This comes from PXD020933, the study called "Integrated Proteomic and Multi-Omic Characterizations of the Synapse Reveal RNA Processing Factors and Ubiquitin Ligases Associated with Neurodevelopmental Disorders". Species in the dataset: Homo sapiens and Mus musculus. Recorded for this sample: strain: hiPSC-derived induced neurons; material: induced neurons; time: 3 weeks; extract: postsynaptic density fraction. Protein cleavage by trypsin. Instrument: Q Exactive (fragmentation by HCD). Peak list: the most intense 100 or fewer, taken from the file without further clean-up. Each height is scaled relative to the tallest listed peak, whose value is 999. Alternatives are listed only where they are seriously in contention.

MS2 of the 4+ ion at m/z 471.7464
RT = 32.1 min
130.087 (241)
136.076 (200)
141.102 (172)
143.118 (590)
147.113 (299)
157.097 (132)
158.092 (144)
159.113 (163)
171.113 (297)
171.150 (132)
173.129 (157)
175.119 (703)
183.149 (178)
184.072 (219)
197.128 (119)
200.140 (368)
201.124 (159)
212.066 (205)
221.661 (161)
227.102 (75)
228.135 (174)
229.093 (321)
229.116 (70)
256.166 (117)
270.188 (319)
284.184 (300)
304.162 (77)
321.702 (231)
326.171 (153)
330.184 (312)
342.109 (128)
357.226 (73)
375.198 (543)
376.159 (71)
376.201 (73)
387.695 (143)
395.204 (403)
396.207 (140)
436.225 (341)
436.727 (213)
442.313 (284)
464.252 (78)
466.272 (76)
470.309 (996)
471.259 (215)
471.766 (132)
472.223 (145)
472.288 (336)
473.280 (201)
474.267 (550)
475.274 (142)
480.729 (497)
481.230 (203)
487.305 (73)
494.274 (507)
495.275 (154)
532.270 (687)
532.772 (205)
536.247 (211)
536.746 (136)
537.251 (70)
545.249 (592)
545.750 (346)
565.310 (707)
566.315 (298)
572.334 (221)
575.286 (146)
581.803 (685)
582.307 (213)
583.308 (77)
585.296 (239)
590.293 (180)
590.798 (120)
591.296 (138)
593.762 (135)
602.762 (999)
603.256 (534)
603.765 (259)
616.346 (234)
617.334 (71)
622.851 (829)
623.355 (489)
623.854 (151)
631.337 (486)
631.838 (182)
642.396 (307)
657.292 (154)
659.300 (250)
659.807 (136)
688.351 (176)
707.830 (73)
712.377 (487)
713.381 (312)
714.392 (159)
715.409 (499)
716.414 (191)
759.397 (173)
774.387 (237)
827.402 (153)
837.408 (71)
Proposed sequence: LRSIPLDEGEDEAQRR [99%]
Modifications: none | Elemental formula: C77H130N26O29 | Theoretical neutral mass: 1882.9497 Da | Precursor mass error: +3.6 ppm | Intensity explained: 23% | Cleavages seen: 10 of 15 | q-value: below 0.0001 | Order taken from the database: L1-R2, G9-E10, E12-R15
Assignments: 175.119 [y1]; 330.184 [y5++]; 774.387 [y6]; 387.695 [y6++]; 480.729 [y8++]; 545.249 [y9++]; 602.762 [y10++]; 659.300 [y11++]; 707.830 [y12++]; 270.188 [b2]; 357.226 [b3]; 284.184 [b5++]; 158.092 [y1-NH3]; 536.247 [y9-H2O++]; 593.762 [y10-H2O++]; 326.171 [internal PLD]; 481.230 [y8++ iso1]; 536.746 [y9-H2O++ iso1]; 537.251 [y9-H2O++ iso2]; 545.750 [y9++ iso1]; 659.807 [y11++ iso1]